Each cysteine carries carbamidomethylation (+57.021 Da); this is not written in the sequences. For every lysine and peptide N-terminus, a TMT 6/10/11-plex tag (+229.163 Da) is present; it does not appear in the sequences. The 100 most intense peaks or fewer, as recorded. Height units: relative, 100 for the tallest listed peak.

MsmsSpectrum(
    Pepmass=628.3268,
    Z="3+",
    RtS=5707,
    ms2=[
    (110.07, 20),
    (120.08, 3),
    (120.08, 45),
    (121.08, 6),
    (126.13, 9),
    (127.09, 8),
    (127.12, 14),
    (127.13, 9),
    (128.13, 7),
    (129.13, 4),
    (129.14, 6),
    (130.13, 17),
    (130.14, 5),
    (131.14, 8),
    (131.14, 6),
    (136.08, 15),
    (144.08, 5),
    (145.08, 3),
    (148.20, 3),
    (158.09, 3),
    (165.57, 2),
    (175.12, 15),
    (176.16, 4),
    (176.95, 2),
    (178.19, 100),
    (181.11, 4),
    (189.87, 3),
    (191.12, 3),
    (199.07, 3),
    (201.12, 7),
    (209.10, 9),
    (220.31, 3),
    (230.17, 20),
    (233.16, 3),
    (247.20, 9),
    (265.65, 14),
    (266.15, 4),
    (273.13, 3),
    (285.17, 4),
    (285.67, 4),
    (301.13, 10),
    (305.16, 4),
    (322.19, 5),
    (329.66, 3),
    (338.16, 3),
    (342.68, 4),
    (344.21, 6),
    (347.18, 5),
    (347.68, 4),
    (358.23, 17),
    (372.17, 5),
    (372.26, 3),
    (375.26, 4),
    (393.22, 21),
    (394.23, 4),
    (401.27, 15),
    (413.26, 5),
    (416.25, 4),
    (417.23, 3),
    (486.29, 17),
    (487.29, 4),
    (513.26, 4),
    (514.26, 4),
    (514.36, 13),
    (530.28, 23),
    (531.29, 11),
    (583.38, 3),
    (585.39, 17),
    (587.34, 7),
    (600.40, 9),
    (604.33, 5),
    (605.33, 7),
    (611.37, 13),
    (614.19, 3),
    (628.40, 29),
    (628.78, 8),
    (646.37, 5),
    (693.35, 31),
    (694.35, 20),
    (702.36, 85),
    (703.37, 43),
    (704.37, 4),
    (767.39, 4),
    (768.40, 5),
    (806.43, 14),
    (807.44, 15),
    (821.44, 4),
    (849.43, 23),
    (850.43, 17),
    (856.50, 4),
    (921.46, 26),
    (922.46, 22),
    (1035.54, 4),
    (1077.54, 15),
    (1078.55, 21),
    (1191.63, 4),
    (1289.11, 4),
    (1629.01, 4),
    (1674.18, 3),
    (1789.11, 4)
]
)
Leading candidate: QQTDFLDIYHAFR [99%]
Modifications: only the fixed ones; Chemical formula: C84[13C]4H128N21[15N]O24; Share of listed intensity explained: 63%; Bonds covered: 12 of 12; Source protein: LETM1 domain-containing protein 1 (LETMD1, Q6P1Q0); Location: 175-187; Protein's organism: Homo sapiens; Stretches of unproven order: none
Annotation:
175.12 y1
322.19 y2
393.22 y3
530.28 y4
265.65 y4^2
693.35 y5
347.18 y5^2
806.43 y6
921.46 y7
358.23 b1
486.29 b2
587.34 b3
702.36 b4
849.43 b5
1077.54 b7
158.09 y1-NH3
305.16 y2-NH3
513.26 y4-NH3
821.44 a5
181.11 HA-CO internal
209.10 HA internal
273.13 YH-CO internal
301.13 YH internal
372.17 YHA internal
110.07 imm(H)
120.08 imm(F)
136.08 imm(Y)
230.17 intact tag
126.13 reporter ion
127.12 reporter ion
127.13 reporter ion
128.13 reporter ion
129.13 reporter ion
129.14 reporter ion
130.13 reporter ion
130.14 reporter ion
131.14 reporter ion
131.14 reporter ion
121.08 imm(F) isotope
266.15 y4^2 isotope
347.68 y5^2 isotope
394.23 y3 isotope
487.29 b2 isotope
531.29 y4 isotope
694.35 y5 isotope
703.37 b4 isotope
704.37 b4 2nd isotope
850.43 b5 isotope
922.46 y7 isotope

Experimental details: The sample derives from Homo sapiens. The study examines how exposure to conventional glucose-based peritoneal dialysis fluid changes the proteome of peritoneal vascular endothelium. Omental arterioles were micro-dissected from biopsies of children on peritoneal dialysis and of age-matched controls with normal renal function, then compared by TMT multiplexed proteomics; a parallel in vitro endothelial cell model tested dialysis fluid with and without alanyl-glutamine. Peptides were generated by digestion with trypsin. Recorded with HCD fragmentation (instrument: Q Exactive).